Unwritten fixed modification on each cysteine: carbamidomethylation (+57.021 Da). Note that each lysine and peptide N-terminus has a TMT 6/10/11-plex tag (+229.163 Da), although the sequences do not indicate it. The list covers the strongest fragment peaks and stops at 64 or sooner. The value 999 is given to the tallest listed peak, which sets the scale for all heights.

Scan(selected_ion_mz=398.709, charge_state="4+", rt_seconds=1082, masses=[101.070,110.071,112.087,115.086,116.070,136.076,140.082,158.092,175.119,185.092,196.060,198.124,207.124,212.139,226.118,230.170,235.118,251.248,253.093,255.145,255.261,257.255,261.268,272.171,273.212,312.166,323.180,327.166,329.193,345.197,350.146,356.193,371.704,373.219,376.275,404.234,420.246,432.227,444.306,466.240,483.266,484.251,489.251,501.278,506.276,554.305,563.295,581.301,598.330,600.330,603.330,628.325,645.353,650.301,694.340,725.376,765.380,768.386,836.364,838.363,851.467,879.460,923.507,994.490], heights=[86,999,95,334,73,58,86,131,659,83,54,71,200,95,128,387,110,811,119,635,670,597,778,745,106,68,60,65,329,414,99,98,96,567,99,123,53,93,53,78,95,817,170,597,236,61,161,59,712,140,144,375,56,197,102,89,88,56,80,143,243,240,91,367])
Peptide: DSGRPHDPQTPR
Probability: 0.99
PTMs: only the fixed ones
Elemental formula: C63[13C]4H107N22[15N]O22
Calculated mass: 1590.8066 Da
Intensity explained: 62%
Bonds covered: 11 of 11
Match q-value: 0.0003
From protein: La-related protein 1 (MGAL_10B072691, A0A8B6HTX5)
Protein's organism: Mytilus galloprovincialis
Observed mass: 1590.807 Da
Order taken from the database: none
What each peak is:
mz,ion
101.070,Imm-Q
110.071,Imm-H
112.087,Imm-R-NH3
158.092,y1-NH3
175.119,y1
198.124,int. PQ-CO
207.124,int. PH-CO
226.118,int. PQ
230.170,whole tag
235.118,int. PH
253.093,int. HD
255.145,y2-NH3
272.171,y2
323.180,b4^2
327.166,int. PQT
345.197,b1
350.146,int. PHD
356.193,y3-NH3
371.704,b5^2
373.219,y3
404.234,a2
432.227,b2
483.266,y4-H2O
484.251,y4-NH3
489.251,b3
501.278,y4
581.301,y5-NH3
598.330,y5
628.325,b4-NH3
645.353,b4
725.376,b5-NH3
851.467,a6
879.460,b6
994.490,b7

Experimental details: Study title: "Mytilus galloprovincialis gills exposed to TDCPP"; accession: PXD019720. The sample was obtained from Mytilus galloprovincialis. Recorded for this sample: run type: fraction series; material: gills; mixed conditions: control, solvent control (acetone) and TDCPP 10 µg/L at 7 and 28 days; extract: high pH reversed-phase peptide fraction; fraction: fraction 5. Digestion of the proteins employed trypsin. Instrument of acquisition: LTQ Orbitrap Elite.